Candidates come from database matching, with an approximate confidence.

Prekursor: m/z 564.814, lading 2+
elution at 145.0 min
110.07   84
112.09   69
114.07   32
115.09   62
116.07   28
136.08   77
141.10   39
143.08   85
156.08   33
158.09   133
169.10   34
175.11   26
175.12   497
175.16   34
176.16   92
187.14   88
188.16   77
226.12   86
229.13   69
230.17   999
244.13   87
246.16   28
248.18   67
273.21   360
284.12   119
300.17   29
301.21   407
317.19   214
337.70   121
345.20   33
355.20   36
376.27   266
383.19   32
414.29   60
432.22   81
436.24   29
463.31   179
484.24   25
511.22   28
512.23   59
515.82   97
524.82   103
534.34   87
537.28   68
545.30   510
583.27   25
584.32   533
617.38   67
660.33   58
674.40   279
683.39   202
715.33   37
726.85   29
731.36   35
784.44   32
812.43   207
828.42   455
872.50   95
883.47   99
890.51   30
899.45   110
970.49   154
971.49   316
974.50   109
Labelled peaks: 230.17 [tag ion], 584.32 [b4], 545.30 [y5], 175.12 [y1], 828.42 [y8], 301.21 [b1], 273.21 [a1], 317.19 [y3], 812.43 [b6], 683.39 [b5], 158.09 [y1-NH3], 284.12 [internal PAD], 883.47 [b7], 143.08 [internal AA], 229.13 [y2-NH3], 112.09 [Imm-R-NH3], 115.09 [internal AA-CO], 512.23 [internal PADVE], 660.33 [y6], 141.10 [internal PA-CO], 731.36 [y7], 169.10 [internal PA], 383.19 [internal PADV], 784.44 [a6], 300.17 [y3-NH3], 246.16 [y2], 583.27 [internal PADVEA]
Shortlist: {"[+229.1629]-APADVEAAR": "99%"}
Modified residues: a TMT 6/10/11-plex tag on the N-terminus
Formula: C45[13C]4H82N13[15N]O16
Intensity explained: 62%
Backbone bonds with an ion: 8 of 8
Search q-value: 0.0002
Source protein: NLE domain-containing protein (CHLRE_01g000600v5, A0A2K3E4M5)
Taxon: Chlamydomonas reinhardtii
Precursor neutral mass: 1127.613 Da

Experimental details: Species of origin: Chlamydomonas reinhardtii. Sample details: method: TMT 6-plex, Q Exactive Plus. Peptides were produced with trypsin as the protease. Dissociation method: HCD.